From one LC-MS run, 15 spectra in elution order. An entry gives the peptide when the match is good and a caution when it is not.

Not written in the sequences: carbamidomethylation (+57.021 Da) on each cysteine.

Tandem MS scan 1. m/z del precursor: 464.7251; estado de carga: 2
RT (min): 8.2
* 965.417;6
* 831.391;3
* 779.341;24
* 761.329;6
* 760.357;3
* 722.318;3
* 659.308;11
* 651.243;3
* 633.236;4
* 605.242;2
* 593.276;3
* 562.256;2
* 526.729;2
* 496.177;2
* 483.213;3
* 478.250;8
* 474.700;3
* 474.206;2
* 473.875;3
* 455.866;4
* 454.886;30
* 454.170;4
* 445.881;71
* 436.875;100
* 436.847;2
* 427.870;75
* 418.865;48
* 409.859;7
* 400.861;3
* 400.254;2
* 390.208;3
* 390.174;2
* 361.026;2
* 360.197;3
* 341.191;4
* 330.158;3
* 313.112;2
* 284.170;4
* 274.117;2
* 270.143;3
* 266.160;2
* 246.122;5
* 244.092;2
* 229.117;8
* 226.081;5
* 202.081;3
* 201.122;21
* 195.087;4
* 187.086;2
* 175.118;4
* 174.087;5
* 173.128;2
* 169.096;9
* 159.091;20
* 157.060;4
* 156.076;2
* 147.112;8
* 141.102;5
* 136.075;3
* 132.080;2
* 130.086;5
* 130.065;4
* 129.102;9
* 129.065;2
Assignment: PATPSDGAGR, 0.80
Neutral mass: 927.436 Da
Fragment ions:
- y1 +R, 175.12
- y4 +GAG, 360.20
- y6 +SD, 562.26
- y7 +P, 659.31
- y7++, 330.16
- y8 +T, 760.36
- y9 +A, 831.39
- b2 +PA, 169.10
- b3 +T, 270.14
- a2, 141.10

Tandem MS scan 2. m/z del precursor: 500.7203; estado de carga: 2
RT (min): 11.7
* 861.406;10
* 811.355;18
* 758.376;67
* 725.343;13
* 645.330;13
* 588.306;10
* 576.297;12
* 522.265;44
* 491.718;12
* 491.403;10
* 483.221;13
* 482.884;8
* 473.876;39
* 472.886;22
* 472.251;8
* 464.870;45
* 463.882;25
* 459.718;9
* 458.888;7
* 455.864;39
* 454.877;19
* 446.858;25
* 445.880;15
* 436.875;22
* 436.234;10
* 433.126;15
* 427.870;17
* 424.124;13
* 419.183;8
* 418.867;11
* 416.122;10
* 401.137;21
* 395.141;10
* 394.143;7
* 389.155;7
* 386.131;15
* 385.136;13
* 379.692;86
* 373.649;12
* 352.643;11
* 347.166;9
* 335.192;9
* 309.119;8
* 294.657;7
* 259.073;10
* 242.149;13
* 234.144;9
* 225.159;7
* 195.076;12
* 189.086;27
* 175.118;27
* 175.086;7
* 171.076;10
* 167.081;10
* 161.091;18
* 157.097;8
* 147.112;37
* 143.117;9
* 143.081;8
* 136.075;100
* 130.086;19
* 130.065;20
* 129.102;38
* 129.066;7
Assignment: QM[Oxidation]NFETSK, 0.70
Neutral mass: 999.426 Da
Fragment ions:
- y1 +K, 147.11
- y2 +S, 234.14
- y3 +T, 335.19
- y6 +NFE, 725.34
- y1-H2O, 129.10
- y1-NH3, 130.09
- b2-NH3, 259.07
- p-H2O++, 491.72

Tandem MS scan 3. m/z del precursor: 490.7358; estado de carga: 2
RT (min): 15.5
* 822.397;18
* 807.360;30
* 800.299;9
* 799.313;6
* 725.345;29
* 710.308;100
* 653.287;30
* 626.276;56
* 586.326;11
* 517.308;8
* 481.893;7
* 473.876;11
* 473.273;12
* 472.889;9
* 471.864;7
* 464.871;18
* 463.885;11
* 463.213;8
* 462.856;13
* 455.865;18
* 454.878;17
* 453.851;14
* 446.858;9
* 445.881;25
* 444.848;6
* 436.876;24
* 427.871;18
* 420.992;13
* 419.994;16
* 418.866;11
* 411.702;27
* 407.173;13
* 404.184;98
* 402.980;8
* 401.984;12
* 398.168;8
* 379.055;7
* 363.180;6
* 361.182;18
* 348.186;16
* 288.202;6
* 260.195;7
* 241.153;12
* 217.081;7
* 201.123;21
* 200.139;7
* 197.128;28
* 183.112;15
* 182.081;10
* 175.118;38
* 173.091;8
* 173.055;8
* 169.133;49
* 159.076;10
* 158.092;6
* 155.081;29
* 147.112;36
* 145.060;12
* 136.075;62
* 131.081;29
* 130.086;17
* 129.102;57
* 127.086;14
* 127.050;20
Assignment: SAPVYDGGSK, 0.99
Theoretical neutral mass: 979.4611 Da; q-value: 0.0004; Neutral mass: 979.457 Da; Residues the ladder does not order: S1-A2, G7-S9
Fragment ions:
- y1 +K, 147.11
- y4 +GGS, 348.19
- y5 +D, 463.21
- y6 +Y, 626.28
- y7 +V, 725.35
- y7++, 363.18
- y8 +P, 822.40
- y8++, 411.70
- b2 +SA, 159.08
- y1-H2O, 129.10
- y1-NH3, 130.09
- a2, 131.08
- imm. Y, 136.08

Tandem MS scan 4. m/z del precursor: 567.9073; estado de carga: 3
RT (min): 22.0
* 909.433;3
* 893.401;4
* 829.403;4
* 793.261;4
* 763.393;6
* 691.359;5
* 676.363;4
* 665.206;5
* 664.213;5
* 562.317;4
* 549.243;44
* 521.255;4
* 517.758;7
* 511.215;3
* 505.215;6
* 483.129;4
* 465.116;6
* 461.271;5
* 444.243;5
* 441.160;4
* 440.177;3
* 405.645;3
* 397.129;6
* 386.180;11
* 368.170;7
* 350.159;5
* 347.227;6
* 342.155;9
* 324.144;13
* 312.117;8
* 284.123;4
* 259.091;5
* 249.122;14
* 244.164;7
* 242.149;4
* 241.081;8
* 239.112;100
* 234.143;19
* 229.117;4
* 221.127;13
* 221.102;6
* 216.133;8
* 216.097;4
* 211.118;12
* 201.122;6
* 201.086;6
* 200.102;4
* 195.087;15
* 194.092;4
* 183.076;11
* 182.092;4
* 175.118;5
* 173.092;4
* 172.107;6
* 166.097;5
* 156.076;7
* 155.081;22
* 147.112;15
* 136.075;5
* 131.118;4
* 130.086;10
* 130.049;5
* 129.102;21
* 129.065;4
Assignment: QAEEAEEQSNTNLSK with an aluminium ion in place of three protons (+23.958 Da) (unlocalised), 0.90
Neutral mass: 1700.700 Da
Fragment ions:
- y1 +K, 147.11
- y2 +S, 234.14
- y3 +L, 347.23
- y4 +N, 461.27
- y5 +T, 562.32
- y6 +N, 676.36
- y7 +S, 763.39
- b2 +QA, 200.10
- y1-H2O, 129.10
- y1-NH3, 130.09
- y2-H2O, 216.13
- y4-NH3, 444.24
- b2-H2O, 182.09
- b2-NH3, 183.08
- b3-NH3, 312.12
- b4-NH3, 465.12
- b6-H2O, 664.21
- b7-H2O, 793.26
- a2, 172.11
- EE[Cation:Al]AE internal, 483.13

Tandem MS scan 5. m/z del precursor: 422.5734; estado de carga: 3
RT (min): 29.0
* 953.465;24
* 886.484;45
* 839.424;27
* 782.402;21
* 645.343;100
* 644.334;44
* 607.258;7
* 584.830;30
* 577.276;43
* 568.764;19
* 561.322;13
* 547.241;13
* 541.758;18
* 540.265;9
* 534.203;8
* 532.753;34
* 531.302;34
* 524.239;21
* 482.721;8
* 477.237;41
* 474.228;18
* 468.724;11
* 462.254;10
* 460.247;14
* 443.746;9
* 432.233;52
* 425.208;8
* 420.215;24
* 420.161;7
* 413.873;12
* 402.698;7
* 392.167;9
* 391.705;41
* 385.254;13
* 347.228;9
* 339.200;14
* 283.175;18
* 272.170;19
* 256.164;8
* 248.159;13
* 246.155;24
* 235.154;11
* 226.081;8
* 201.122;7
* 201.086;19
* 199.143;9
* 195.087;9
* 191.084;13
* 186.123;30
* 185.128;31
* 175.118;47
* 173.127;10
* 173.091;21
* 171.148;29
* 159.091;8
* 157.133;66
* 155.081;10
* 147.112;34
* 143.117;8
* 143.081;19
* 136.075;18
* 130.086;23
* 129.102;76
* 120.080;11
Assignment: PPGKPEVVDVTK, 0.90
Theoretical neutral mass: 1264.7027 Da; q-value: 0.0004; Neutral mass: 1264.698 Da; Residues the ladder does not order: P2-K4, P5-V7
Fragment ions:
- y1 +K, 147.11
- y2 +T, 248.16
- y3 +V, 347.23
- y4 +D, 462.25
- y5 +V, 561.32
- y8 +PEV, 886.48
- y8++, 443.75
- y11++ +PGK, 584.83
- b9++, 460.25
- y1-H2O, 129.10
- y1-NH3, 130.09

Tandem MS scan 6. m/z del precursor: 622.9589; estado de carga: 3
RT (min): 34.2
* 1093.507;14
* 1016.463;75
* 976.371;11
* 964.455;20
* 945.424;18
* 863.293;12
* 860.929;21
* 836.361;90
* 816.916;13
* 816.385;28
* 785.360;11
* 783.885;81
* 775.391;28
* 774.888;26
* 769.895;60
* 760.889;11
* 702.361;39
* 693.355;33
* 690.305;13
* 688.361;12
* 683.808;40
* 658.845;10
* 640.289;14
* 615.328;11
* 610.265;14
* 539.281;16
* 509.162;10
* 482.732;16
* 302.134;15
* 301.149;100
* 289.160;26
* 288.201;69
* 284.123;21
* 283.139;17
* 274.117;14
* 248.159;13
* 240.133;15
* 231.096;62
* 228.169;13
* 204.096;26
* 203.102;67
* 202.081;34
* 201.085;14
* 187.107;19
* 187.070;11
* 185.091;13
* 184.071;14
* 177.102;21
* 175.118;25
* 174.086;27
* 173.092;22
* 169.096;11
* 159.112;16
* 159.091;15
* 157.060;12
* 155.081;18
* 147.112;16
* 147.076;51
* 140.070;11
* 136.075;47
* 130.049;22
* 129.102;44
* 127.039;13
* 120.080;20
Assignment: NSVSLSWEKPEHD[Dehydrated]GGSR, 0.60 / NSVSLSWEKPEHDGGS[Dehydrated]R, 0.20
Localization is not certain.
Neutral mass: 1865.855 Da
Fragment ions (best match):
- y1 +R, 175.12
- y6, 610.27
- y8 +PE, 836.36
- y9 +K, 964.46
- y9++, 482.73
- y10 +E, 1093.51
- y11++ +W, 640.29
- y12++ +S, 683.81
- b2 +NS, 202.08
- b3 +V, 301.15
- b2-H2O, 184.07
- b3-H2O, 283.14
- b3-NH3, 284.12
- a2, 174.09
- imm. W, 159.09

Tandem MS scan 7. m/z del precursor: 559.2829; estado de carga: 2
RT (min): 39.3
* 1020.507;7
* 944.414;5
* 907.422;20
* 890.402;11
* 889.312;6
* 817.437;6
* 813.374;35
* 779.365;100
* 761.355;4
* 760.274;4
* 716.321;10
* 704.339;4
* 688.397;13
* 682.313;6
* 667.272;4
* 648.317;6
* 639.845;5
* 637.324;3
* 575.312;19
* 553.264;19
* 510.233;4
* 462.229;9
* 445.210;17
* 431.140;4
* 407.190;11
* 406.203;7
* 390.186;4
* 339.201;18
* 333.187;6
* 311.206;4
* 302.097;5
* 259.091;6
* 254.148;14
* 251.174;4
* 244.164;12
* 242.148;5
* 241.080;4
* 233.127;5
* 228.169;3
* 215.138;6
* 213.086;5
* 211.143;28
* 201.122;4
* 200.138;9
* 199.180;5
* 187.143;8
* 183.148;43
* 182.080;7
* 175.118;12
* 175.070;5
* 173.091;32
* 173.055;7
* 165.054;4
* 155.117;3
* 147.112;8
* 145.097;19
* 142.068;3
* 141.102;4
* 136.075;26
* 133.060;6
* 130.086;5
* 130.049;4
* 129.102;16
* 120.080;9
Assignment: PLQPEFSGSR, 0.99
Theoretical neutral mass: 1116.5564 Da; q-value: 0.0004; Neutral mass: 1116.551 Da; Residues the ladder does not order: E5-F6, S7-S9
Fragment ions:
- y1 +R, 175.12
- y4 +SGS, 406.20
- y6 +EF, 682.31
- y7 +P, 779.37
- y7++, 390.19
- y8 +Q, 907.42
- y9 +L, 1020.51
- b2 +PL, 211.14
- b3 +Q, 339.20
- y7-H2O, 761.36
- y8-NH3, 890.40
- y8-H2O++, 445.21
- a2, 183.15
- a3, 311.21
- LQ internal, 242.15
- imm. F, 120.08

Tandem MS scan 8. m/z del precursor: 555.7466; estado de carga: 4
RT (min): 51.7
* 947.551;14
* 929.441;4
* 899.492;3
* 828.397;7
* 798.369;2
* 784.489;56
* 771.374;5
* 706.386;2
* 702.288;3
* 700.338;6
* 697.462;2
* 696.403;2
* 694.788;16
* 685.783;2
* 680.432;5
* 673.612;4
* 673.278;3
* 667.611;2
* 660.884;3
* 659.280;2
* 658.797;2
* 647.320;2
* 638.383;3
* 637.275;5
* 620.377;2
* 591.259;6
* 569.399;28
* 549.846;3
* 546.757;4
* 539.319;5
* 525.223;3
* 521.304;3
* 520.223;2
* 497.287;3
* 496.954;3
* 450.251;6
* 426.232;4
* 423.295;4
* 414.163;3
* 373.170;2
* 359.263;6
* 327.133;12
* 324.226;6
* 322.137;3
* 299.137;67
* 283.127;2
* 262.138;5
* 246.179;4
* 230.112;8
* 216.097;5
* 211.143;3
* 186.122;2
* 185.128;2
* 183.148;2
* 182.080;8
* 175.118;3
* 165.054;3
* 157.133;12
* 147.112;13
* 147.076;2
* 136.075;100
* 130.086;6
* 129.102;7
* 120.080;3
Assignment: ALQEAHQQTLDDLQAEEDK with a calcium ion in place of two protons (+37.947 Da); the site is not settled, 0.40
Neutral mass: 2218.957 Da
Fragment ions:
- y1 +K, 147.11
- y2 +D, 262.14
- y4 +EE, 520.22
- y5 +A, 591.26
- b2 +AL, 185.13
- b11++, 637.28
- b12++ +D, 694.79
- y1-H2O, 129.10
- y1-NH3, 130.09
- y3-H2O, 373.17
- y6-NH3, 702.29
- b12-H2O++, 685.78
- a2, 157.13

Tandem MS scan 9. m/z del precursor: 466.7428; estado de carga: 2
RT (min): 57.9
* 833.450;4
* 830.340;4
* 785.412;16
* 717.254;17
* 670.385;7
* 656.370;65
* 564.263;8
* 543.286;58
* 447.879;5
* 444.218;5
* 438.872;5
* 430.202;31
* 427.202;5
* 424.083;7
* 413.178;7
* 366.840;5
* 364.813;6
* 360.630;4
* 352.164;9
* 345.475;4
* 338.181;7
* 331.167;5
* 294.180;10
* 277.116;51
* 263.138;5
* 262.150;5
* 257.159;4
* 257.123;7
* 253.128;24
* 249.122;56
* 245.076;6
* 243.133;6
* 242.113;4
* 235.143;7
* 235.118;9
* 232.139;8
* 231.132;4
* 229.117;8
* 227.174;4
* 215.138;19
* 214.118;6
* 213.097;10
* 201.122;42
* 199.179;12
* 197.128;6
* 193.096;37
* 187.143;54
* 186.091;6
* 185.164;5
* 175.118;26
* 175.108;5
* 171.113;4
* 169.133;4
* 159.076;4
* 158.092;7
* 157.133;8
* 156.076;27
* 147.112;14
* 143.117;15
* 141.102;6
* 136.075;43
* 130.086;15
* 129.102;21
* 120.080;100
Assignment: FEILTD[Dehydrated]GR, 0.65 / FEILT[Dehydrated]DGR, 0.25
Localization is not certain.
Neutral mass: 931.471 Da
Fragment ions (best match):
- y1 +R, 175.12
- y2 +G, 232.14
- y4 +TD[Dehydrated], 430.20
- y5 +L, 543.29
- y6 +I, 656.37
- y7 +E, 785.41
- b2 +FE, 277.12
- y1-NH3, 158.09
- y4-NH3, 413.18
- y5-H2O++, 263.14
- a2, 249.12
- LT-CO internal, 187.14
- LT-H2O internal, 197.13
- IL-CO internal, 199.18
- LT internal, 215.14
- IL internal, 227.17
- EI internal, 243.13
- imm. F, 120.08

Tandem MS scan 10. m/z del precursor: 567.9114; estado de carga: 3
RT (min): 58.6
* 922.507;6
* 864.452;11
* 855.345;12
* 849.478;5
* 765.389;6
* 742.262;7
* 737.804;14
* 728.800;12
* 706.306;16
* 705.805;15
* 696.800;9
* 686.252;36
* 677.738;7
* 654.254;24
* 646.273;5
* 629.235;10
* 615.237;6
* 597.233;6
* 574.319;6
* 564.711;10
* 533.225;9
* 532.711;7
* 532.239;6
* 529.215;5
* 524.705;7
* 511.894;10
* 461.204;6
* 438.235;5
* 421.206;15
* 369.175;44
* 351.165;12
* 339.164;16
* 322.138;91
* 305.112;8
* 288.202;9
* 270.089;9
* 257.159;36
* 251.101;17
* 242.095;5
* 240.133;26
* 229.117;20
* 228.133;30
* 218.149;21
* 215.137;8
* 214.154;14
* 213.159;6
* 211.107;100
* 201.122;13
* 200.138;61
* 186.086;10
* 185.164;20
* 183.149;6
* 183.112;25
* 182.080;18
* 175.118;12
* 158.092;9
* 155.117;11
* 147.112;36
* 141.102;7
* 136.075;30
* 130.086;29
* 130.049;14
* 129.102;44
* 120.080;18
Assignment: NLTEEM[Oxidation]AGLDENIAK, carrying a calcium ion in place of two protons (+37.947 Da) at an undetermined site, 0.40
Neutral mass: 1700.712 Da
Fragment ions:
- y1 +K, 147.11
- y2 +A, 218.15
- y5 +ENI, 574.32
- y13++, 737.80
- b2 +NL, 228.13
- y1-H2O, 129.10
- y1-NH3, 130.09
- y2-NH3, 201.12
- y13-CH4SO++, 705.81
- y13-H2O++, 728.80
- b2-NH3, 211.11
- a2, 200.14
- y13-CH4SO++ isotope, 706.31

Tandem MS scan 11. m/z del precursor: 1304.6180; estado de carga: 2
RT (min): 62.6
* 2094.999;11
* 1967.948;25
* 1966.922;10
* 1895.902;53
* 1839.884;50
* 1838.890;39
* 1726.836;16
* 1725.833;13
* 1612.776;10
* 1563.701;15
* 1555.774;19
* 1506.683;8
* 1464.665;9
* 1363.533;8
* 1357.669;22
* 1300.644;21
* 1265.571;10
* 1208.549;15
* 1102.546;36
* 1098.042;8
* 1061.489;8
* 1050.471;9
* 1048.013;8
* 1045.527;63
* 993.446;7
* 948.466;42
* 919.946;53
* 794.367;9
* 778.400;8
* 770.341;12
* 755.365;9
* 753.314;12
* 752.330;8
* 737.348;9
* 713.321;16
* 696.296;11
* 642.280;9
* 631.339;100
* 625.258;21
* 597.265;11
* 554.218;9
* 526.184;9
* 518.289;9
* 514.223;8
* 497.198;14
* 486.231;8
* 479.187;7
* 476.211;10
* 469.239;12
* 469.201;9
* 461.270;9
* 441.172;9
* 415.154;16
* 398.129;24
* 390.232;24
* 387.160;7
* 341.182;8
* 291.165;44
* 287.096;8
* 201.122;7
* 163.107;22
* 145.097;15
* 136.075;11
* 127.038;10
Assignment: no confident match
Neutral mass: 2607.221 Da

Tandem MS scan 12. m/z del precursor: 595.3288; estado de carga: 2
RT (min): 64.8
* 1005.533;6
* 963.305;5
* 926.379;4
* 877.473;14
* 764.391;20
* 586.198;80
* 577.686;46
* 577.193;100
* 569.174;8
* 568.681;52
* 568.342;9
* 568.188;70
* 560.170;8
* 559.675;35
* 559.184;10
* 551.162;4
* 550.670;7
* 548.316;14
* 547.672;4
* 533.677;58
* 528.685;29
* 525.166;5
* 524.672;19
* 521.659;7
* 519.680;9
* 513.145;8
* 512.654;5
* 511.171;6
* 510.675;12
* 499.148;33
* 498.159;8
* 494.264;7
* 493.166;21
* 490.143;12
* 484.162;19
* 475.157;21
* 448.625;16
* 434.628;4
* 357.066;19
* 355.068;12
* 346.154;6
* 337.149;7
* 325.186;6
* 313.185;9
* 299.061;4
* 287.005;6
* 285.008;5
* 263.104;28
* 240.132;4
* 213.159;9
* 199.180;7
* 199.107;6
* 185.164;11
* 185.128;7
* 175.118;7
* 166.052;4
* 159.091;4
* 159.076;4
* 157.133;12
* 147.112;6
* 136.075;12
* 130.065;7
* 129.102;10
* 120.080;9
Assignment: ALQISEPLYR, 0.75
Neutral mass: 1188.643 Da
Fragment ions:
- y1 +R, 175.12
- y4 +PLY, 548.32
- y6 +SE, 764.39
- y7 +I, 877.47
- y8 +Q, 1005.53
- b2 +AL, 185.13
- b3 +Q, 313.19
- y8-H2O++, 494.26
- a2, 157.13
- imm. Y, 136.08

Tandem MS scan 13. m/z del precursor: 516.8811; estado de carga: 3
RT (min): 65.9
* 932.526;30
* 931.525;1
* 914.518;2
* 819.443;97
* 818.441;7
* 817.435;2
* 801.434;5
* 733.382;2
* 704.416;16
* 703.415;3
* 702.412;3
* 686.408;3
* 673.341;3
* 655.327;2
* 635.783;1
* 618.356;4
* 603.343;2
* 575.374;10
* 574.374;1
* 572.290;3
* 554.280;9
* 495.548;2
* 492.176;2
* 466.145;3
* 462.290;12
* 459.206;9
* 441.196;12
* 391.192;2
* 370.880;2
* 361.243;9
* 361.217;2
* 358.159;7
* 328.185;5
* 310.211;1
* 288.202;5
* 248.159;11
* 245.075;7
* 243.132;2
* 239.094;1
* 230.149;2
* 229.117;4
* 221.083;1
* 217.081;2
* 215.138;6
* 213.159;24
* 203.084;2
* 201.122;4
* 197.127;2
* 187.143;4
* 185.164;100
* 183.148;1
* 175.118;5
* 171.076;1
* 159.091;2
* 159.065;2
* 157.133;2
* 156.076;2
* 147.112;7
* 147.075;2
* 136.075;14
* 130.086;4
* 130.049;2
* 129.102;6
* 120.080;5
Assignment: MM[Oxidation]ADEALDSGLVSR plus a calcium ion in place of two protons (+37.947 Da), site not determined, 0.20 / M[Oxidation]MADEALDSGLVSR with a calcium ion in place of two protons (+37.947 Da); the site is not settled, 0.15
Localization is not certain.
Neutral mass: 1547.621 Da
Fragment ions (best match):
- y1 +R, 175.12
- y3 +VS, 361.22
- y6 +SGL, 618.36
- y7 +D, 733.38
- y12++, 635.78
- p-CH4SO+++, 495.55

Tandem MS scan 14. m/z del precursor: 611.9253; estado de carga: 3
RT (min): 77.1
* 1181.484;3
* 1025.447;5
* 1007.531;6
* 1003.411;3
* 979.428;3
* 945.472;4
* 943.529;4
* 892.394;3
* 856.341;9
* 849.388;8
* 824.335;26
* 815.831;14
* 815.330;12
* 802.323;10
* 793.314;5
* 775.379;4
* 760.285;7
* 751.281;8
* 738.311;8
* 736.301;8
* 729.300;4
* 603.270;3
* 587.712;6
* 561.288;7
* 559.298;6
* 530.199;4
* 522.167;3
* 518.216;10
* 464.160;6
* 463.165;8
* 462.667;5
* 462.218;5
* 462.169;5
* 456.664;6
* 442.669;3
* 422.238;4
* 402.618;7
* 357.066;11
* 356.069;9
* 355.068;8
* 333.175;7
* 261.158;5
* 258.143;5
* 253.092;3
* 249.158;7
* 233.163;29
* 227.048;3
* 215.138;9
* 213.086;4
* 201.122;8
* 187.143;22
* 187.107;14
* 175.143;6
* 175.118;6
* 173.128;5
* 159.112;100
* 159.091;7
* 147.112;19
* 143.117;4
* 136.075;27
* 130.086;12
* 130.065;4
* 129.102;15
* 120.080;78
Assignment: SVGDGETVEFDVVEGEK and a calcium ion in place of two protons (+37.947 Da), position not fixed by the fragments, 0.40
Neutral mass: 1832.754 Da
Fragment ions:
- y1 +K, 147.11
- y3 +GE, 333.18
- y4 +E, 462.22
- y5 +V, 561.29
- y7 +DV, 775.38
- y13++, 738.31
- y15++ +GD, 824.34
- b2 +SV, 187.11
- y1-H2O, 129.10
- y1-NH3, 130.09
- y2-H2O, 258.14
- y13-H2O++, 729.30
- y15-H2O++, 815.33
- a2, 159.11
- TV-CO internal, 173.13
- TV internal, 201.12
- imm. F, 120.08
- y15-H2O++ isotope, 815.83

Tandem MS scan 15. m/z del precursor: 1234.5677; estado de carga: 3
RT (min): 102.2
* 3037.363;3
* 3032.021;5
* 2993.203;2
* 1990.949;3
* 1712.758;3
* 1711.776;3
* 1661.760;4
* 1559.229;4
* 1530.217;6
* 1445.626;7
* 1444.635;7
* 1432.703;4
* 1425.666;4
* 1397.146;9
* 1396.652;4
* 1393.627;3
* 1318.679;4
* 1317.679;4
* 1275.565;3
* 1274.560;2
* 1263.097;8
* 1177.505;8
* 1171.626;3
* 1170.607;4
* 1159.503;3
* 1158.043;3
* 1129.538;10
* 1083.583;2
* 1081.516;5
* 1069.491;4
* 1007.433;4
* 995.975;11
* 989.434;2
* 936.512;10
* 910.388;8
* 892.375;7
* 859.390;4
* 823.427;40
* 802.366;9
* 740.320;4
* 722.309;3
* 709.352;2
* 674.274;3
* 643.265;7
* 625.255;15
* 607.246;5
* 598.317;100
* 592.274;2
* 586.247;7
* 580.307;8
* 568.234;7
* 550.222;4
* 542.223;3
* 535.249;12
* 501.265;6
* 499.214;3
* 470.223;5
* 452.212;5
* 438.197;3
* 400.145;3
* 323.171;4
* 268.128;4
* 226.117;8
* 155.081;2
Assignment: TGDSGPAGPP[Oxidation]GPP[Oxidation]GPP[Oxidation]GPP[Oxidation]GPPSGGYDFSFLPQPPQEK, 0.35
Neutral mass: 3700.681 Da
Fragment ions:
- y4, 501.27
- y5 +P, 598.32
- y7 +PQ, 823.43
- y8 +L, 936.51
- y9 +F, 1083.58
- y10 +S, 1170.61
- y11 +F, 1317.68
- y12 +D, 1432.70
- y18, 1990.95
- y18++, 995.98
- y21++ +PP[Oxidation]G, 1129.54
- y22++ +G, 1158.04
- y24++ +PP[Oxidation], 1263.10
- y27++ +PP[Oxidation]G, 1396.65
- y30++ +PP[Oxidation]G, 1530.22
- b7, 586.25
- b8 +G, 643.27
- b9 +P, 740.32
- b11 +P[Oxidation]G, 910.39
- b12 +P, 1007.43
- b14 +P[Oxidation]G, 1177.51
- b15 +P, 1274.56
- b17 +P[Oxidation]G, 1444.64
- y5-H2O, 580.31
- y6-NH3, 709.35
- b5-H2O, 400.15
- b7-H2O, 568.23
- b8-H2O, 625.26
- b9-H2O, 722.31
- b11-H2O, 892.38
- b12-H2O, 989.43
- b14-H2O, 1159.50
- GP internal, 155.08
- PQ internal, 226.12
- GPP[Oxidation] internal, 268.13
- PQP internal, 323.17
- P[Oxidation]GPP[Oxidation]G internal, 438.20
- PPQE internal, 452.21
- PP[Oxidation]GPP[Oxidation]G internal, 535.25
- b15 isotope, 1275.57
- y11 isotope, 1318.68
- y27++ isotope, 1397.15
- b17 isotope, 1445.63

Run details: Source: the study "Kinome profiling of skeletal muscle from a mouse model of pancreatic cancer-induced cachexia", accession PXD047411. The analysed material came from Mus musculus. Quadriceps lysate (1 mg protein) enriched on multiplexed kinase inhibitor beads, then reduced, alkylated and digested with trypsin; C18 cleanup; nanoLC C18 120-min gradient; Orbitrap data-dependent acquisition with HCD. Sample details: strain: C57BL/6J; material: quadriceps muscle; extract: multiplexed kinase inhibitor bead enrichment. Enzyme used for proteolysis: trypsin. Setup: Q Exactive HF, HCD.